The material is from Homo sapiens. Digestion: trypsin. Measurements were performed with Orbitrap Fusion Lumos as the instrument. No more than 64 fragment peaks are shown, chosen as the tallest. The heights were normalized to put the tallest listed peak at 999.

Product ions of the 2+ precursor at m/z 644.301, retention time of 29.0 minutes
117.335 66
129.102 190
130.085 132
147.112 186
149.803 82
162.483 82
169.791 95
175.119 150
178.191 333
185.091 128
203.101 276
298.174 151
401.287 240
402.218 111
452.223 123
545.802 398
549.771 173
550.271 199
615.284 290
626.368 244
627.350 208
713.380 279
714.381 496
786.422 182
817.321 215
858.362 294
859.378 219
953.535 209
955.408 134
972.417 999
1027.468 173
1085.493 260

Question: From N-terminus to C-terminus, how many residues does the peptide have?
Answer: Residue count: 10.

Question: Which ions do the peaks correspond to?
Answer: y1 +R = 175.12, y3 +NY = 452.22, y4 +Y = 615.28, y6 +NE = 858.36, y7 +N = 972.42, y8 +I = 1085.49, b2 +TT = 203.10, b2-H2O = 185.09, b3-H2O = 298.17

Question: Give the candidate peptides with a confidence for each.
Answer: TTINNEYNYR (high, 99%)

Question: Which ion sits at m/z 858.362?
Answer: You are looking at y6 at m/z 858.362, which corresponds to the last 6 residues (NEYNYR), charge 1+.

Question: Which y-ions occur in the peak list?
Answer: y1, y3, y4, y6, y7 and y8.

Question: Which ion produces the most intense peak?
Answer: Ion y7 is the peak at m/z 972.417: the last 7 residues (NNEYNYR), charge 1+.

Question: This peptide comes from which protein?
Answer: Insulin-like growth factor 1 receptor (IGF1R, P08069), residues 195 to 204.